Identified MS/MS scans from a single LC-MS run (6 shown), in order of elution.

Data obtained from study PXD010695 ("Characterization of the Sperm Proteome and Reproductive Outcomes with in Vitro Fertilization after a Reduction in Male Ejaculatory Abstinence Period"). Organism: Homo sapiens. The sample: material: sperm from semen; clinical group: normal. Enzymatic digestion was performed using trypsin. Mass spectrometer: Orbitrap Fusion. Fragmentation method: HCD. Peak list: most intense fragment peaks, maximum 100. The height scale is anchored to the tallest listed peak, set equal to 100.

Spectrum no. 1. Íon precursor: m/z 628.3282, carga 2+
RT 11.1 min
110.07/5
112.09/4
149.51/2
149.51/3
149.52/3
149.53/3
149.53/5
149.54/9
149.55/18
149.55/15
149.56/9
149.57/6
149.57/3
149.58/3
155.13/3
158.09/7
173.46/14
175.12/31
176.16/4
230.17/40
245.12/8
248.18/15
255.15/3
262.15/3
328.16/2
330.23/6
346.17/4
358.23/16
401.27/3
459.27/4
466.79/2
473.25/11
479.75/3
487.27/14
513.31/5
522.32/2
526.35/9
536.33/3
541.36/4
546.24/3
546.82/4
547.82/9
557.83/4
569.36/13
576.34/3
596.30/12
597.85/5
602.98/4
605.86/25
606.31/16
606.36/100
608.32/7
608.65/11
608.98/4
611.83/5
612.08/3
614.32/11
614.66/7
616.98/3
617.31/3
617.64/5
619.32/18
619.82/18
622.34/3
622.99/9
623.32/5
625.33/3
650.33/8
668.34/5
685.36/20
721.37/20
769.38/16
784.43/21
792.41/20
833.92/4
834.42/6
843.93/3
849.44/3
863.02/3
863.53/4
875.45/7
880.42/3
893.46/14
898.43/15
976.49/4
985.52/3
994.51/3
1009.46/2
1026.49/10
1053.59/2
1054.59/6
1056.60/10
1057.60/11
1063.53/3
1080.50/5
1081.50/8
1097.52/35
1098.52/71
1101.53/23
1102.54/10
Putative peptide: [TMT6plex]-QEYAATTSR (0.99)
Modifications: a TMT 6/10/11-plex tag on the N-terminus | Bonds covered: 8 of 8 | From protein: SLAIN motif-containing protein 2 (SLAIN2, Q9P270)
Assignments:
175.12,y1
262.15,y2
606.31,y6
769.38,y7
898.43,y8
358.23,b1
487.27,b2
650.33,b3
721.37,b4
792.41,b5
893.46,b6
994.51,b7
158.09,y1-NH3
245.12,y2-NH3
346.17,y3-NH3
880.42,y8-H2O
875.45,b6-H2O
976.49,b7-H2O
1063.53,b8-H2O
330.23,a1
459.27,a2
622.34,a3
619.32,prec-H2O^2+
112.09,Imm-R-NH3
230.17,tag ion
619.82,prec-H2O^2+ isotope

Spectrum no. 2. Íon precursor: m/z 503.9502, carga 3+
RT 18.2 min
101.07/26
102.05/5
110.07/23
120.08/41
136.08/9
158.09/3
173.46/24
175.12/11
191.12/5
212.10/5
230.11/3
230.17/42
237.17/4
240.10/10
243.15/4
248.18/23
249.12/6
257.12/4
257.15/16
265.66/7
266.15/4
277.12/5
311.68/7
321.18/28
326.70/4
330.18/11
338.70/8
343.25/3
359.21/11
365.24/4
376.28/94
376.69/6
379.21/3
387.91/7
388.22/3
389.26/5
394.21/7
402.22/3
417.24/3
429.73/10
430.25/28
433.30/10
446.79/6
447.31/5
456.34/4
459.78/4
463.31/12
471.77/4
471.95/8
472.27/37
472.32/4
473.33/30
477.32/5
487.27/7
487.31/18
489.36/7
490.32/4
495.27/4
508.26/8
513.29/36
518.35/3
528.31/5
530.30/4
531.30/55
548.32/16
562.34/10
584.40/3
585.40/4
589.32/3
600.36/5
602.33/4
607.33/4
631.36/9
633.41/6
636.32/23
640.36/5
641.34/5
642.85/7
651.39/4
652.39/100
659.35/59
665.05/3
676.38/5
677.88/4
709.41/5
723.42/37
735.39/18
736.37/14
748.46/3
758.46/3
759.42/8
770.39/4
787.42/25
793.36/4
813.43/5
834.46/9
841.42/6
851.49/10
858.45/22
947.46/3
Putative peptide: [TMT6plex]-EATQQAFEK[TMT6plex] (0.99)
Modifications: a TMT 6/10/11-plex tag on the N-terminus and a TMT 6/10/11-plex tag on K9 | Bonds covered: 7 of 8 | From protein: E3 ubiquitin-protein ligase listerin (LTN1, O94822)
Assignments:
376.28,y1
652.39,y3
326.70,y3^2+
723.42,y4
851.49,y5
359.21,b1
430.25,b2
531.30,b3
659.35,b4
787.42,b5
858.45,b6
487.31,y2-H2O
834.46,y5-NH3
417.24,y5-H2O^2+
513.29,b3-H2O
641.34,b4-H2O
770.39,b5-NH3
841.42,b6-NH3
631.36,a4
759.42,a5
212.10,internal-TQ-H2O
230.11,internal-TQ
249.12,internal-FE-CO
257.12,internal-QQ
277.12,internal-FE
101.07,Imm-Q
102.05,Imm-E
120.08,Imm-F
230.17,tag ion

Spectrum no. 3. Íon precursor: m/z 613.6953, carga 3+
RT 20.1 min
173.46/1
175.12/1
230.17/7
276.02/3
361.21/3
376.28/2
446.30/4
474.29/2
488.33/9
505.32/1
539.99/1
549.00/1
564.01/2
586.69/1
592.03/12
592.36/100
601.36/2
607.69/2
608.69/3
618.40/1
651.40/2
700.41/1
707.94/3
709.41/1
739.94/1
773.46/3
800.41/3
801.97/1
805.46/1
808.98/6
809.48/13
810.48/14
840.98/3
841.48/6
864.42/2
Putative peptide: [TMT6plex]-MIM[Oxidation]QDK[TMT6plex]LEK[TMT6plex] (0.90)
Modifications: a TMT 6/10/11-plex tag on the N-terminus, oxidation on M3, a TMT 6/10/11-plex tag on K6 and a TMT 6/10/11-plex tag on K9 | Bonds covered: 6 of 8
Assignments:
376.28,y1
505.32,y2
618.40,y3
488.33,y4^2+
739.94,y8^2+
361.21,b1
474.29,b2
864.42,b5
707.94,y8-CH4SO^2+
800.41,b5-CH4SO
446.30,a2
592.36,prec-CH4SO^3+
607.69,prec-H2O^3+
230.17,tag ion

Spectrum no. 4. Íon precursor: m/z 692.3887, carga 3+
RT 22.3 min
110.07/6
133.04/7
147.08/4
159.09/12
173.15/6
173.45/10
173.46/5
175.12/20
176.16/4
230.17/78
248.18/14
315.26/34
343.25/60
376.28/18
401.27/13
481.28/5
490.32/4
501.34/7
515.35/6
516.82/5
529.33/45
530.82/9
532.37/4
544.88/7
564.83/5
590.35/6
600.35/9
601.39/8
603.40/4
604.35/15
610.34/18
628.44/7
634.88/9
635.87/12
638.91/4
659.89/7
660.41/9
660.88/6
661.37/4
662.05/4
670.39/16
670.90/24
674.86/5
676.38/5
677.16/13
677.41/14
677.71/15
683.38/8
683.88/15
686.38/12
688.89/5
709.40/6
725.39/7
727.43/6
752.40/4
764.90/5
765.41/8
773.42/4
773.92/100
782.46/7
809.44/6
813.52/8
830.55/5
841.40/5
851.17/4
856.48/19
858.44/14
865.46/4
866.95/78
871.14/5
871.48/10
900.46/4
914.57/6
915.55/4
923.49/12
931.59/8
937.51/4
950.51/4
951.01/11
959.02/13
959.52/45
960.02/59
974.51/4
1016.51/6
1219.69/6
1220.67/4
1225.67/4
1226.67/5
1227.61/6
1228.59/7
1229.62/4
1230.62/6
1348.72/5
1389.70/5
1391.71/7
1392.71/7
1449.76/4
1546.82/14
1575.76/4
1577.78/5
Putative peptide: [TMT6plex]-IWPTEC[Carbamidomethyl]QTGQLK[TMT6plex]R (0.99)
Modifications: a TMT 6/10/11-plex tag on the N-terminus, carbamidomethylation on C6 and a TMT 6/10/11-plex tag on K12 | Bonds covered: 9 of 12 | From protein: Cilia- and flagella-associated protein 52 (CFAP52, Q8N1V2)
Assignments:
175.12,y1
830.55,y5
931.59,y6
1219.69,y8
610.34,y8^2+
1348.72,y9
674.86,y9^2+
1449.76,y10
725.39,y10^2+
1546.82,y11
773.92,y11^2+
866.95,y12^2+
343.25,b1
529.33,b2
727.43,b4
856.48,b5
1016.51,b6
951.01,b12^2+
515.35,y2-NH3
628.44,y3-NH3
813.52,y5-NH3
914.57,y6-NH3
764.90,y11-H2O^2+
765.41,y11-NH3^2+
858.44,y12-NH3^2+
1227.61,b8-H2O
1228.59,b8-NH3
315.26,a1
501.34,a2
686.38,prec-H2O^3+
133.04,Imm-C(cam)
159.09,Imm-W
230.17,tag ion

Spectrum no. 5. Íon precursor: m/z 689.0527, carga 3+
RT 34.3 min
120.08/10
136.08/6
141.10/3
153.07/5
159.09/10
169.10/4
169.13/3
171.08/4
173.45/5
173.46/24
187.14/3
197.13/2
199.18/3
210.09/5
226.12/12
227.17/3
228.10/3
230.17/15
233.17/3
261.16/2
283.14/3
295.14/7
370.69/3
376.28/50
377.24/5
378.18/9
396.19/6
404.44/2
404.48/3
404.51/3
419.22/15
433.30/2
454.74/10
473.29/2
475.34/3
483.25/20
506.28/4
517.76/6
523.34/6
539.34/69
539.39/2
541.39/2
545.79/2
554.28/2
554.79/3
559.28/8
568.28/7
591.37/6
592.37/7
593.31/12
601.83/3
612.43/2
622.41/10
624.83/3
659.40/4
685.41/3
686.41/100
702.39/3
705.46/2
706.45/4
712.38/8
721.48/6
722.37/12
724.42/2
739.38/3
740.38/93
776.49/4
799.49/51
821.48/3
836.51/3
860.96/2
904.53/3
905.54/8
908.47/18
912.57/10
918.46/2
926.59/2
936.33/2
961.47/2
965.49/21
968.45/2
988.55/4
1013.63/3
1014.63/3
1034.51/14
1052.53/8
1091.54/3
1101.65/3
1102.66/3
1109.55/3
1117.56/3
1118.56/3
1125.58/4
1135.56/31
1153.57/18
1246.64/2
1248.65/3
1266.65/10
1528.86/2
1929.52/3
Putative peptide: [TMT6plex]-FESFPAGSTLIFYK[TMT6plex] (0.99)
Modifications: a TMT 6/10/11-plex tag on the N-terminus and a TMT 6/10/11-plex tag on K14 | Bonds covered: 12 of 13
Assignments:
376.28,y1
539.34,y2
686.41,y3
799.49,y4
912.57,y5
1013.63,y6
377.24,b1
506.28,b2
593.31,b3
740.38,b4
908.47,b6
965.49,b7
1052.53,b8
1153.57,b9
1266.65,b10
722.37,b4-H2O
1034.51,b8-H2O
1135.56,b9-H2O
1248.65,b10-H2O
712.38,a4
1125.58,a9
141.10,internal-PA-CO
169.10,internal-PA
199.18,internal-LI-CO
226.12,internal-PAG
227.17,internal-LI
233.17,internal-IF-CO
261.16,internal-IF
120.08,Imm-F
136.08,Imm-Y
230.17,tag ion
1014.63,y6 isotope

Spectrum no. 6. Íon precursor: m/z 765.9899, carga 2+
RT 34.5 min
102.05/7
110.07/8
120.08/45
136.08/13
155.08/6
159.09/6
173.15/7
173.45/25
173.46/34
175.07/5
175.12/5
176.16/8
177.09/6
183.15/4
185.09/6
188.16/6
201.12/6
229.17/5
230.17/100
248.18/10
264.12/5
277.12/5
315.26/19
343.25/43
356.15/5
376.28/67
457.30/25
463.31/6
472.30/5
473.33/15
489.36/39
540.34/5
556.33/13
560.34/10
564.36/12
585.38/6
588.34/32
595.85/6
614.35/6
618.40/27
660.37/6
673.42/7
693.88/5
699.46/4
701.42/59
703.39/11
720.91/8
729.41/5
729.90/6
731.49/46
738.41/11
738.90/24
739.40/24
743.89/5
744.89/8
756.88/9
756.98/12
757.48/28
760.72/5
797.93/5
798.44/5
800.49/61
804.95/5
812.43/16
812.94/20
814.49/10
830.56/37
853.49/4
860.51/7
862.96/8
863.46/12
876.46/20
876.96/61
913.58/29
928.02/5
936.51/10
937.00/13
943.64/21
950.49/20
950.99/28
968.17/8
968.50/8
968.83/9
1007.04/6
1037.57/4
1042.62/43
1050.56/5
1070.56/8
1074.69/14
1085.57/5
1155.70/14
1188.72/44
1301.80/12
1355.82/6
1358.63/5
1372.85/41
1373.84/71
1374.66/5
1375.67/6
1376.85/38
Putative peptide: [TMT6plex]-INMLVIELK[TMT6plex] (0.99)
Modifications: a TMT 6/10/11-plex tag on the N-terminus and a TMT 6/10/11-plex tag on K9 | Bonds covered: 8 of 8 | From protein: Cytoplasmic dynein 1 heavy chain 1 (DYNC1H1, Q14204)
Assignments:
376.28,y1
489.36,y2
618.40,y3
731.49,y4
830.56,y5
943.64,y6
1074.69,y7
1188.72,y8
343.25,b1
457.30,b2
588.34,b3
701.42,b4
800.49,b5
913.58,b6
1042.62,b7
1155.70,b8
315.26,a1
560.34,a3
673.42,a4
756.98,prec-H2O^2+
757.48,prec-NH3^2+
102.05,Imm-E
230.17,tag ion